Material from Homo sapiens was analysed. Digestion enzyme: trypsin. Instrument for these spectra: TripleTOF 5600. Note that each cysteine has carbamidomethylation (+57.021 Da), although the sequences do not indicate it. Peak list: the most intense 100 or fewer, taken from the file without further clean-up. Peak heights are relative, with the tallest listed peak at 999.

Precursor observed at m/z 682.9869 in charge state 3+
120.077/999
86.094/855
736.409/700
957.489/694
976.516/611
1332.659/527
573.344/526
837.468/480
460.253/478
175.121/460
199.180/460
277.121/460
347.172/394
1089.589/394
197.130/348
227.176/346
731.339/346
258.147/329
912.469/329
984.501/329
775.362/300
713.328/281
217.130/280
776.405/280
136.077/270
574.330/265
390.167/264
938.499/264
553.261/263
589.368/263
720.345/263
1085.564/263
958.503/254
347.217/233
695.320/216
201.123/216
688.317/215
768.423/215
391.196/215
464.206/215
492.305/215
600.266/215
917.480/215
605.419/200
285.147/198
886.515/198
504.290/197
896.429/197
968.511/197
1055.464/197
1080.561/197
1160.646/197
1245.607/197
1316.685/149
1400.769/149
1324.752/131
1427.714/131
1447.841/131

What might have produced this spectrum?
[Gln->pyro-Glu]-QMFEPVSCTFTYLLGDR
Estimated probability: 99%
Alternative assignments: none

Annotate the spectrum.
86.094 [immonium L/I]; 136.077 [immonium Y]; 175.121 [y1]; 347.172 [y3]; 460.253 [y4]; 573.344 [y5]; 736.409 [y6]; 837.468 [y7]; 1085.564 [y9]; 1245.607 [y10]; 1332.659 [y11]

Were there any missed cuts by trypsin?
No.